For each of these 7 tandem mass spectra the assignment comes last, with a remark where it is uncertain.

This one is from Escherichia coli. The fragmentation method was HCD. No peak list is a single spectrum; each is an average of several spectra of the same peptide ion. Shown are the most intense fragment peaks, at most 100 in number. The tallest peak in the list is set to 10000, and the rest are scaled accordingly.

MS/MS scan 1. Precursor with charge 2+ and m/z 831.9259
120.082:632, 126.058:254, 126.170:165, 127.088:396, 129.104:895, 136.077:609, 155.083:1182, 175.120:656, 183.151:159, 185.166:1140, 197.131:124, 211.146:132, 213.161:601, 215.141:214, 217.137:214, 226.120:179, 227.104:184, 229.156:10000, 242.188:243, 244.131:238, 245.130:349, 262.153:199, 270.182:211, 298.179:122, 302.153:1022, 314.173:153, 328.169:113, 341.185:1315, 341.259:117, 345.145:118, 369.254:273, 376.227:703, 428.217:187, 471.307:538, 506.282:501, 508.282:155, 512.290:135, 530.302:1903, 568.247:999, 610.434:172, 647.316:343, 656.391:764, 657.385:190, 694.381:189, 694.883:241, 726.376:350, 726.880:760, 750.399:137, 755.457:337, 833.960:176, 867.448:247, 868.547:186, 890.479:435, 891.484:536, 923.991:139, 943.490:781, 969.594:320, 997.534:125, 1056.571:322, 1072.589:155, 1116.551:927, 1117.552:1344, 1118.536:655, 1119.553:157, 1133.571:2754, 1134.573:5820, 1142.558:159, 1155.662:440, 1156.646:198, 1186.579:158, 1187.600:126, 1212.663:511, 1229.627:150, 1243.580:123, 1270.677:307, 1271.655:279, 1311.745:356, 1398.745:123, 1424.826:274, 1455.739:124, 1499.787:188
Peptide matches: {"YTQDGETLVGQPAKR": 0.90}
Bond coverage: 10 of 14
Protein: Chaperone protein DnaK (dnaK, P0A6Y8)
Fragment ions: {"136.077": "imm. Y", "175.120": "y1", "471.307": "y4", "656.391": "y6", "657.385": "y6 iso1", "750.399": "y14(2+)", "755.457": "y7", "868.547": "y8", "969.594": "y9", "1155.662": "y11", "1270.677": "y12", "1398.745": "y13", "1499.787": "y14"}

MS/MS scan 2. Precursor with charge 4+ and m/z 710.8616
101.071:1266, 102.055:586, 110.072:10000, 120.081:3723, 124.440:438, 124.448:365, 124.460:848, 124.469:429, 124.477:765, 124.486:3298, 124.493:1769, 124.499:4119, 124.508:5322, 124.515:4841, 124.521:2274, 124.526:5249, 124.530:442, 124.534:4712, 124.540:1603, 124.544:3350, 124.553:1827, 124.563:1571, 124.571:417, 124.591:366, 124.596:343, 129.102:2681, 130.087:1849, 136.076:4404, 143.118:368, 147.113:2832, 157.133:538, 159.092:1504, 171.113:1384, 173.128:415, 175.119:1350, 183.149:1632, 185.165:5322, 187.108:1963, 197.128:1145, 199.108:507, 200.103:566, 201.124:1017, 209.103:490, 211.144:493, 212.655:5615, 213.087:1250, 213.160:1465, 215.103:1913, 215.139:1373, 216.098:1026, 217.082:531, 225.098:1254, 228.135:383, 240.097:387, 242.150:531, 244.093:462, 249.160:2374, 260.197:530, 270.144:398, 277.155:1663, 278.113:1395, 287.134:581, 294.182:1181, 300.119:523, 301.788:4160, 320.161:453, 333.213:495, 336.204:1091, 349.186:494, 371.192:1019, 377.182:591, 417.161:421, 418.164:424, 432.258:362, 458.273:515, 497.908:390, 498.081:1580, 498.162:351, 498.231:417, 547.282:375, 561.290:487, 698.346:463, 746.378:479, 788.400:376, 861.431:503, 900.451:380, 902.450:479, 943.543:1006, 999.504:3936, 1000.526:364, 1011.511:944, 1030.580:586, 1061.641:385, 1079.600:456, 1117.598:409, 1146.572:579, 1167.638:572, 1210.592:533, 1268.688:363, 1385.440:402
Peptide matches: {"VVHSGGMDEVSLHAPTIVAELHDGEIK": 0.60}
Fragment ions: {"102.055": "imm. E", "110.072": "imm. H", "129.102": "y1-18", "130.087": "y1-17", "147.113": "y1", "260.197": "y2", "336.204": "b3", "547.282": "y10-17(2+)", "561.290": "y5", "698.346": "y6", "1011.511": "y9"}

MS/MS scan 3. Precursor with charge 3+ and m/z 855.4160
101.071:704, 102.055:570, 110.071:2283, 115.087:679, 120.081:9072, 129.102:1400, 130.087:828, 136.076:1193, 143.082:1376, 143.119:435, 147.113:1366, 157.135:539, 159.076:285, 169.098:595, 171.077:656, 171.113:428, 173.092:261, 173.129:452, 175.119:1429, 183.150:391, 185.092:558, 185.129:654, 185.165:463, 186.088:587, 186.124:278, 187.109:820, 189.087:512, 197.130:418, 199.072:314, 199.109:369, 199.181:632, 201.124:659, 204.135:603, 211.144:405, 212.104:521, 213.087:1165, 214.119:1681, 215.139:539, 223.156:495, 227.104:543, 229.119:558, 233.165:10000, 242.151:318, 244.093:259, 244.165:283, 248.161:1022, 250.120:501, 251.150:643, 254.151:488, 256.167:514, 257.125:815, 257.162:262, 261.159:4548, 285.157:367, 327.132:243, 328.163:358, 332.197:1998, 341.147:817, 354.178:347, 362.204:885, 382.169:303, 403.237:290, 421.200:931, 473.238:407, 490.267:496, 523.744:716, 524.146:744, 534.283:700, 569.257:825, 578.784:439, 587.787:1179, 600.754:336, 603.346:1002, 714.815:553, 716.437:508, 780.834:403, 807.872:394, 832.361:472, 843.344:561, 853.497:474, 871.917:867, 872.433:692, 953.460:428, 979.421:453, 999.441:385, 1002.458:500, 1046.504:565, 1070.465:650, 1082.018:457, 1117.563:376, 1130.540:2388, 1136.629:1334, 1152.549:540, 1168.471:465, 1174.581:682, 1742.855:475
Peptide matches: {"FIAAAANYPENIDPWHILQTGGK with a potassium ion in place of a proton (+37.956 Da) (unlocalised)": 0.99}
Protein: NADPH-dependent aldehyde reductase YqhD (yqhD, Q46856)
Fragment ions: {"101.071": "imm. Q", "110.071": "imm. H", "115.087": "int AA-28", "120.081": "imm. F", "129.102": "y1-18", "130.087": "y1-17", "136.076": "imm. Y", "143.082": "int AA", "147.113": "y1", "157.135": "int IA-28", "159.076": "int TG", "173.092": "y4-17(2+)", "185.092": "int DP-28", "185.129": "int IA", "186.088": "int AN", "186.124": "y2-18", "187.109": "y2-17", "201.124": "int ID-28", "204.135": "y2", "213.087": "int DP", "214.119": "int AAA", "223.156": "int HI-28", "229.119": "int ID", "233.165": "a2", "242.151": "int LQ", "251.150": "int HI", "256.167": "int IAA", "257.125": "int AAN", "261.159": "b2", "285.157": "int AAAA", "328.163": "int AAAN", "332.197": "b3", "362.204": "y4", "403.237": "b4", "421.200": "int PWH", "473.238": "y5-17", "490.267": "y5", "534.283": "int PWHI", "603.346": "y6", "716.437": "y7", "853.497": "y8", "871.917": "y15(2+)", "872.433": "y15(2+) iso1", "953.460": "y16(2+)", "1136.629": "y10", "1152.549": "b20(2+)", "1742.855": "y15"}

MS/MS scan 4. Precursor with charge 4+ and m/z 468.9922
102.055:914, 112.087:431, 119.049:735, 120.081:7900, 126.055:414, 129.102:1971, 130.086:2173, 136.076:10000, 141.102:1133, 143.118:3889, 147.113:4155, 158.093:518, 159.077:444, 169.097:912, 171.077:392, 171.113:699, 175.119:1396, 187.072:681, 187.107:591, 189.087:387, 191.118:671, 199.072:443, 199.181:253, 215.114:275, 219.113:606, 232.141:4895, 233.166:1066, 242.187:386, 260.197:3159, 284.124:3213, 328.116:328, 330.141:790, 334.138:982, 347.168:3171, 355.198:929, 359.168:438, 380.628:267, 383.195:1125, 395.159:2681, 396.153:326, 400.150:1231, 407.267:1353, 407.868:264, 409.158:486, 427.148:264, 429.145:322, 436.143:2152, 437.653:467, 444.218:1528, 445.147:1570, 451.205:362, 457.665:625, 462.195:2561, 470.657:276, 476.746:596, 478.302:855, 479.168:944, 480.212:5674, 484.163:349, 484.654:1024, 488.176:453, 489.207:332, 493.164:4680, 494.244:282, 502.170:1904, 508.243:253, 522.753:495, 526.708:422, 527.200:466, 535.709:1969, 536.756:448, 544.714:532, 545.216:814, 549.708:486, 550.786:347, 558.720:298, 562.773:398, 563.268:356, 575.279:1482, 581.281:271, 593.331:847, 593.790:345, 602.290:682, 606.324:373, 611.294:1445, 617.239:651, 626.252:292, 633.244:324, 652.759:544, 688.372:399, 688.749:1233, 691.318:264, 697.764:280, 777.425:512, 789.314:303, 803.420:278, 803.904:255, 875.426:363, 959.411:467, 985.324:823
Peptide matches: {"GLPADVVPGDILLLDDGR + a potassium ion in place of a proton (+37.956 Da) (site open)": 0.99}
Protein: Pyruvate kinase II (pykA, P21599)
Fragment ions: {"112.087": "imm. R-17", "143.118": "a2", "158.093": "y1-17", "171.113": "b2", "175.119": "y1", "215.114": "y2-17", "232.141": "y2", "284.124": "int PAD", "330.141": "y3-17", "347.168": "y3", "383.195": "int PADV", "462.195": "y4", "562.773": "y10(2+)", "563.268": "y10(2+) iso1", "575.279": "y5", "602.290": "y11-18(2+)", "611.294": "y11(2+)", "688.372": "y6", "959.411": "b10"}

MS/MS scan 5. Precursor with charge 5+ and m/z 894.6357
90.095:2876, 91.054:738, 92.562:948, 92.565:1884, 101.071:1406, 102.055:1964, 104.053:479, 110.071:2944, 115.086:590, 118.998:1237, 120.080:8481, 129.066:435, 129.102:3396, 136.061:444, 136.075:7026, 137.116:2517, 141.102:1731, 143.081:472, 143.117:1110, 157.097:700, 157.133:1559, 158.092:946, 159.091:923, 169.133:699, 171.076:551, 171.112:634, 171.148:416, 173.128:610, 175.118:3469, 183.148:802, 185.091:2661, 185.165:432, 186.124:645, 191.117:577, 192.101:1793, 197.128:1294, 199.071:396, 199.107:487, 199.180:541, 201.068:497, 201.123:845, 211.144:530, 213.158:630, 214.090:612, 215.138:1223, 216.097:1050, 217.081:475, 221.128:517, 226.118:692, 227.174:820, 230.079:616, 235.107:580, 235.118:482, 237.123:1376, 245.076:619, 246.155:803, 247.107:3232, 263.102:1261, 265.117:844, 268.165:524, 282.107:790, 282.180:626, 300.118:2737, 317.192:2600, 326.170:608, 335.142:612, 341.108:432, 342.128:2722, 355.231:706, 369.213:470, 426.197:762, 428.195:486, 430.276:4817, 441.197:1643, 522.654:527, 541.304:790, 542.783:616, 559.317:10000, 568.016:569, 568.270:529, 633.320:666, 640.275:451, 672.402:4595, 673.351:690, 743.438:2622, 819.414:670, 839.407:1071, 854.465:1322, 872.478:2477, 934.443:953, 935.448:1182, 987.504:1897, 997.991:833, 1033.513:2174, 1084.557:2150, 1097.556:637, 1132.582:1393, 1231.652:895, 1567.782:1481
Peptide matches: {"YTSPDPCAGVADKELLAFDAPDLDLFHPAEVSPDEAIELAAR": 0.90}
Bond coverage: 12 of 41
Protein: Metalloprotease PmbA (pmbA, P0AFK0)
Fragment ions: {"101.071": "int AG-28", "102.055": "imm. E", "110.071": "imm. H", "115.086": "int AA-28", "120.080": "imm. F", "129.066": "int AG", "129.102": "int GV-28", "136.075": "imm. Y", "143.081": "int AA", "143.117": "int VA-28", "157.097": "int GV", "158.092": "y1-17", "171.112": "int VA", "175.118": "y1", "185.091": "int SP", "199.180": "int LL-28", "201.068": "int PC", "217.081": "int DE-28", "227.174": "int LL", "235.107": "int FD-28", "235.118": "int HP", "237.123": "a2", "245.076": "int DE", "246.155": "y2", "247.107": "b2-18", "263.102": "int FD", "265.117": "b2", "282.107": "int SPD-18", "300.118": "int SPD", "317.192": "y3", "326.170": "int PDL", "342.128": "int PDE", "428.195": "int PCAGV", "430.276": "y4", "441.197": "int PDLD", "541.304": "y5-18", "542.783": "y10(2+)", "559.317": "y5", "672.402": "y6", "743.438": "y7", "854.465": "y8-18", "872.478": "y8", "987.504": "y9", "1084.557": "y10", "1567.782": "y15"}

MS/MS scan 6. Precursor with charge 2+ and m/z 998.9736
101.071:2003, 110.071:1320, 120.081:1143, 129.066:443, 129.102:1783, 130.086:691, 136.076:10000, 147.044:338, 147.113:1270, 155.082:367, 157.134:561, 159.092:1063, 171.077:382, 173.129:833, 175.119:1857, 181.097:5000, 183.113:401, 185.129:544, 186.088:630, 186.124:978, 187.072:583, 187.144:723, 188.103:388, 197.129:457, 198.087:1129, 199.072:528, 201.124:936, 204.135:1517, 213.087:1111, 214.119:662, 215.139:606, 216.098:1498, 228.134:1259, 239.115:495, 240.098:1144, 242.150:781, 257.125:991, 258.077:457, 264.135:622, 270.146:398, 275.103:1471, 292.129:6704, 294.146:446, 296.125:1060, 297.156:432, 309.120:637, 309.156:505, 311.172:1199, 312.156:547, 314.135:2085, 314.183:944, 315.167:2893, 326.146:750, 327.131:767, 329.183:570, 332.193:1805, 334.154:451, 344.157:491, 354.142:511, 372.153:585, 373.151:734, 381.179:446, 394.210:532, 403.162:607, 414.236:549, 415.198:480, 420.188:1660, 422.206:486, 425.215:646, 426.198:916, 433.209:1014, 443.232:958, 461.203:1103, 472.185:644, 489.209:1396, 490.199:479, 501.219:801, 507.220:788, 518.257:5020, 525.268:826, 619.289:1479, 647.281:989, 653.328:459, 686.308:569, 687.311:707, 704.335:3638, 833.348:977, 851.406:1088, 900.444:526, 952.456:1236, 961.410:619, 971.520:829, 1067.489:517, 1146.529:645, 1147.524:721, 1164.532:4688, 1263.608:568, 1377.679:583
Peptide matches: {"YQQSINVPDTFWGEQGK": 0.99}
Bond coverage: 13 of 16
Protein: Acetyl-coenzyme A synthetase (acs, P27550)
Fragment ions: {"101.071": "imm. Q", "120.081": "imm. F", "129.102": "y1-18", "130.086": "y1-17", "136.076": "imm. Y", "147.113": "y1", "159.092": "imm. W", "173.129": "int SI-28", "183.113": "int SI-18", "186.088": "int QG", "186.124": "y2-18", "187.072": "int GE", "188.103": "int QS-28", "197.129": "int VP", "198.087": "int QS-18", "201.124": "int SI", "204.135": "y2", "213.087": "int PD", "214.119": "int NV", "216.098": "int QS", "228.134": "int IN", "257.125": "int QQ", "264.135": "a2", "275.103": "b2-17", "292.129": "b2", "296.125": "int PDT-18", "311.172": "int NVP", "312.156": "int VPD", "314.135": "int PDT", "314.183": "y3-18", "315.167": "y3-17", "326.146": "int QQS-18", "329.183": "int QSI", "332.193": "y3", "334.154": "int FW", "344.157": "int QQS", "372.153": "int GEQG", "373.151": "int WGE", "403.162": "b3-17", "414.236": "int SINV", "420.188": "b3", "426.198": "int NVPD", "443.232": "y4-18", "461.203": "int PDTF", "489.209": "b4-18", "507.220": "b4", "518.257": "y5", "647.281": "int PDTFW", "687.311": "y6-17", "704.335": "y6", "851.406": "y7", "952.456": "y8", "1067.489": "y9", "1164.532": "y10", "1263.608": "y11"}

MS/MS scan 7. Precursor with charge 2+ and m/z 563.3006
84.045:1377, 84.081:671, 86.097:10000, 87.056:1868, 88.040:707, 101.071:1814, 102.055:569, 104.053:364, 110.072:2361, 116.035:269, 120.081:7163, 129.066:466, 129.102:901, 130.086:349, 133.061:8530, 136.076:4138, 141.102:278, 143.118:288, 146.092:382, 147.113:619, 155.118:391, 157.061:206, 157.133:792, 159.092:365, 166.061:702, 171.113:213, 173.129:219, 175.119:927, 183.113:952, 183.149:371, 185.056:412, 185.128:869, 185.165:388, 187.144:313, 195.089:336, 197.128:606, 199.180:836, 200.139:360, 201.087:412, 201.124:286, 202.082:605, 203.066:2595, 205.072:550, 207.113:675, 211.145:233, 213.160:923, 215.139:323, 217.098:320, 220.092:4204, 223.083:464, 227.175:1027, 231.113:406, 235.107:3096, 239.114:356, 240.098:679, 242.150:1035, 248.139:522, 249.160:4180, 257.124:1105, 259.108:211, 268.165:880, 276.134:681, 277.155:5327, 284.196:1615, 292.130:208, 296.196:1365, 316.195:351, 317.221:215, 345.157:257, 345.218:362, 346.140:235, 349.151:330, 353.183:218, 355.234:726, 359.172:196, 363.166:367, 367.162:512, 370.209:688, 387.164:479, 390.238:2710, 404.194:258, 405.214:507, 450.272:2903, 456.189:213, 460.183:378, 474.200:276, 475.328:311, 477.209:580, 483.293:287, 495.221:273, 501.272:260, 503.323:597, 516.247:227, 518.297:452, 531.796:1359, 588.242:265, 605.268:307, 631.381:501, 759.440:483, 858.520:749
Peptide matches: {"YLLLQQFSN": 0.99}
Bond coverage: 7 of 8
Protein: Cysteine synthase A (cysK, P0ABK5)
Fragment ions: {"84.045": "imm. Q-17", "86.097": "imm. L/I", "87.056": "imm. N", "101.071": "imm. Q", "116.035": "y1-17", "120.081": "imm. F", "133.061": "y1", "136.076": "imm. Y", "199.180": "int LL-28", "202.082": "y2-18", "203.066": "y2-17", "207.113": "int FS-28", "217.098": "int FS-18", "220.092": "y2", "227.175": "int LL", "235.107": "int FS", "242.150": "int LQ", "248.139": "int QF-28", "249.160": "a2", "257.124": "int QQ", "276.134": "int QF", "277.155": "b2", "345.157": "int QFS-18", "349.151": "y3-18", "355.234": "int LLQ", "363.166": "int QFS", "367.162": "y3", "370.209": "int LQQ", "390.238": "b3", "404.194": "int QQF", "475.328": "a4", "477.209": "y4-18", "483.293": "int LLQQ", "495.221": "y4", "503.323": "b4", "605.268": "y5-18", "631.381": "b5", "759.440": "b6"}